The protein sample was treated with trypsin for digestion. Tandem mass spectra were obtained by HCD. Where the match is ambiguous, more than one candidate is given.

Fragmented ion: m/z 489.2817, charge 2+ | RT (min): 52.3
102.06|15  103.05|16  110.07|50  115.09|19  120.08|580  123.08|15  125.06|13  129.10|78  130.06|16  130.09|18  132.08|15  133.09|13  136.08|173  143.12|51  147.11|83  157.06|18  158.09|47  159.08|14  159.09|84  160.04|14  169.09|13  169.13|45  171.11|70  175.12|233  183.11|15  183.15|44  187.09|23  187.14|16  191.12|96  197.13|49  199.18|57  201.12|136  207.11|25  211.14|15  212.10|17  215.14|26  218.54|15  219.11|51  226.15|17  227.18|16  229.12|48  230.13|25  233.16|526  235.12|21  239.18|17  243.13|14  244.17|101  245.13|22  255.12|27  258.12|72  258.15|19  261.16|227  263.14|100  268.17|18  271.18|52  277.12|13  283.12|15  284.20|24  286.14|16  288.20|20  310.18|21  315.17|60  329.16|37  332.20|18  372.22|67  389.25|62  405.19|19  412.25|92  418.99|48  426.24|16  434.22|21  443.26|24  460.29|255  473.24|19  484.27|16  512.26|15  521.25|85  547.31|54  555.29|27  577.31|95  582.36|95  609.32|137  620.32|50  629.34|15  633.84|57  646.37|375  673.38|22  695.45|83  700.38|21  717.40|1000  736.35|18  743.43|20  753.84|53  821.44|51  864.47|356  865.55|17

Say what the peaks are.
  717.40 y6
  120.08 Imm-F
  233.16 a2
  646.37 y5
  864.47 y7
  460.29 y4
  175.12 y1
  261.16 b2
  191.12 int(FA-CO)
  159.09 Imm-W
  258.12 int(AW)
  372.22 y3-NH3
  389.25 y3
  315.17 y5-NH3++
  271.18 y2-NH3
  219.11 int(FA)
  197.13 int(TL-H2O)
  158.09 y1-NH3
  329.16 int(AWA)
  215.14 int(TL)
  230.13 int(AW-CO)
  443.26 y4-NH3
  700.38 y6-NH3
  288.20 y2
  405.19 int(FAW)
  332.20 b3
  187.14 int(TL-CO)
  629.34 y5-NH3

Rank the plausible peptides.
IFAWATLR (very high)
Further peaks fit a co-eluting peptide: LGLLGLPAPK/2 at m/z 489.82, with y1 147.11, b2 171.11, y2 244.17, b3 284.20, y4 412.25, y6 582.36, y7 695.45, y9 865.55